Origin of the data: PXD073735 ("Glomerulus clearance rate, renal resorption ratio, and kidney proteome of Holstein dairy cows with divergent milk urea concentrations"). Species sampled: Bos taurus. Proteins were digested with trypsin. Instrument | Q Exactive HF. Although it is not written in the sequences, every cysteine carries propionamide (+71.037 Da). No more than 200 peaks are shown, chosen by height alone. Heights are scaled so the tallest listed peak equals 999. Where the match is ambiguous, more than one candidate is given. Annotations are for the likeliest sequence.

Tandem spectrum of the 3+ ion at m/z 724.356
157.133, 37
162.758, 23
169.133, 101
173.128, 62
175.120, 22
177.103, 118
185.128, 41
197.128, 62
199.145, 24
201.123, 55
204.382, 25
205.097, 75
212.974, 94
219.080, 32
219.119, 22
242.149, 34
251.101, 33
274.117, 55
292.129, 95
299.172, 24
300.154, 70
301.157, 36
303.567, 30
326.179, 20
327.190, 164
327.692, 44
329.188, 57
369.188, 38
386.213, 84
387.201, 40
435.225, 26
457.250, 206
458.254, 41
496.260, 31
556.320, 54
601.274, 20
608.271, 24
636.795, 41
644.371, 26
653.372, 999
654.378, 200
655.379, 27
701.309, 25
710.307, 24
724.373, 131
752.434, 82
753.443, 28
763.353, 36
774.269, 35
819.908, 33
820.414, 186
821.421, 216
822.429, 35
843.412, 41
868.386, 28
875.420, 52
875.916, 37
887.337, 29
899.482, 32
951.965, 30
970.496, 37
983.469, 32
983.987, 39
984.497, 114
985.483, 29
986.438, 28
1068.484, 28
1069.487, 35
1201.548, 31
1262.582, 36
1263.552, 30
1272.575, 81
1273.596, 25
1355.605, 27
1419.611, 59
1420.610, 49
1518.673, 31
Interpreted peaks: y1 = 175.120 | y3 = 329.188 | y4 = 386.213 | y5 = 457.250 | y6 = 556.320 | y7 = 653.372 | y7^2+ = 327.190 | y8 = 752.434 | y9 = 899.482 | y10 = 970.496 | y15^2+ = 763.353 | y16^2+ = 819.908 | y19^2+ = 983.987 | b2 = 205.097 | b3 = 292.129 | b9 = 985.483 | b11 = 1201.548 | b11^2+ = 601.274 | b12 = 1272.575 | b12^2+ = 636.795 | b13 = 1419.611 | b13^2+ = 710.307 | b14 = 1518.673 | y4-NH3 = 369.188 | y17-NH3^2+ = 875.420 | b3-H2O = 274.117 | b4-H2O = 387.201 | b13-H2O^2+ = 701.309 | a2 = 177.103 | int. VP-CO = 169.133 | int. SL-CO = 173.128 | int. VP = 197.128 | int. SL = 201.123 | int. AM(+15.99) = 219.080 | int. LQ = 242.149 | y7^2+ iso1 = 327.692 | y5 iso1 = 458.254 | y7 iso1 = 654.378 | y7 iso2 = 655.379 | y8 iso1 = 753.443 | y17-NH3^2+ iso1 = 875.916 | b13 iso1 = 1420.610
Putative IDs:
1. GFSLQLSDHSEAM(+15.99)VPVAGPGR (confidence 99%)
Explained intensity: 67%; Cleavages seen: 14 of 20; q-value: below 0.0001; From protein: Low-density lipoprotein receptor-related protein 2 (LRP2, F1N6H1); Protein positions: 2071-2091; Measured neutral mass: 2170.046 Da; Order taken from the database: G1-F2, L4-Q5, S7-H9, S10-E11, P19-G20